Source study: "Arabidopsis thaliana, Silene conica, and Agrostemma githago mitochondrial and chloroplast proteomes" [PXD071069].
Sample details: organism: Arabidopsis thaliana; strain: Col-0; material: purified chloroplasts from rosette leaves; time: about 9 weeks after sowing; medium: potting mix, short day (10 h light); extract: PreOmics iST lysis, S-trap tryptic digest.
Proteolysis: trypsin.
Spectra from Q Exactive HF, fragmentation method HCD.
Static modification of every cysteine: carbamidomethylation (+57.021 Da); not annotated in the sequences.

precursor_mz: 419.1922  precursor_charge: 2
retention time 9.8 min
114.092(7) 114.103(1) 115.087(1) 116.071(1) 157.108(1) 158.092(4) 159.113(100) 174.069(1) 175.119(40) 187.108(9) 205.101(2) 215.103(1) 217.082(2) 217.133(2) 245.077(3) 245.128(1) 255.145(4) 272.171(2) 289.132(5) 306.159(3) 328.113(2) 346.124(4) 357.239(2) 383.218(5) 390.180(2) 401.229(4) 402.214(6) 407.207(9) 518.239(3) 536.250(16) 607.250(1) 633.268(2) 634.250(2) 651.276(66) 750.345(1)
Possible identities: {"SVDETMR": "secure"}
Monoisotopic mass: 836.3698 Da | Mass error: +0.0 ppm | Matched intensity: 87% | Bond coverage: 6 of 6
Fragment assignments:
mz,ion
175.12,y1
306.16,y2
407.21,y3
536.25,y4
651.28,y5
750.35,y6
187.11,b2
157.11,y1-H2O
158.09,y1-NH3
289.13,y2-NH3
390.18,y3-NH3
518.24,y4-H2O
633.27,y5-H2O
634.25,y5-NH3
159.11,a2
215.10,VD internal
217.08,DE-CO internal
245.08,DE internal
328.11,DET-H2O internal
346.12,DET internal